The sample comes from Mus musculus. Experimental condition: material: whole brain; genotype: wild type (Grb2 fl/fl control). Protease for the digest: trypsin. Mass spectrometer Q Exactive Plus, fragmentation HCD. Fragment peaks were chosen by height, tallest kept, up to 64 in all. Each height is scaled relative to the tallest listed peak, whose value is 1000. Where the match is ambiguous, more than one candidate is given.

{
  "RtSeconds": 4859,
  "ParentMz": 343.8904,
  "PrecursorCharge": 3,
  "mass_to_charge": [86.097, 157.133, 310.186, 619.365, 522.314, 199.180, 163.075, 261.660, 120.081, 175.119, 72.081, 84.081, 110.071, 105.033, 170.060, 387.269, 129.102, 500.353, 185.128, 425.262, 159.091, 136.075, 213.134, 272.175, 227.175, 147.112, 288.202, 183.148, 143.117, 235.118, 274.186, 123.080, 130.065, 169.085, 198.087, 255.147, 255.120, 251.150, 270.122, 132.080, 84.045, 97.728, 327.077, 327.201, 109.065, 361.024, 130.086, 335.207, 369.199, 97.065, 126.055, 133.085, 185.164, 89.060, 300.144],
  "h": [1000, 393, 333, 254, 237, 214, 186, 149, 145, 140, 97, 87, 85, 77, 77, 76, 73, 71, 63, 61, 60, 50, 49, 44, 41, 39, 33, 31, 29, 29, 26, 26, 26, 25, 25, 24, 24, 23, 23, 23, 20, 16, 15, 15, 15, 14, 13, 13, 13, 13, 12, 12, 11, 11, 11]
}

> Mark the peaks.
imm(L/I) 86.097; imm(H) 110.071; a2 157.133; y1 175.119; b2 185.128; IL-CO internal 199.180; y3^2 213.134; IL internal 227.175; PH internal 235.118; HL internal 251.150; y4^2 261.660; y2 288.202; y5^2 310.186; y3 425.262; y4 522.314; y5 619.365

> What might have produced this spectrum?
AILIPPHLR (99%)

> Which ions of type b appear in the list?
b2.

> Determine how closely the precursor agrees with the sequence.
Computed m/z 343.8904, giving -0.1 ppm error.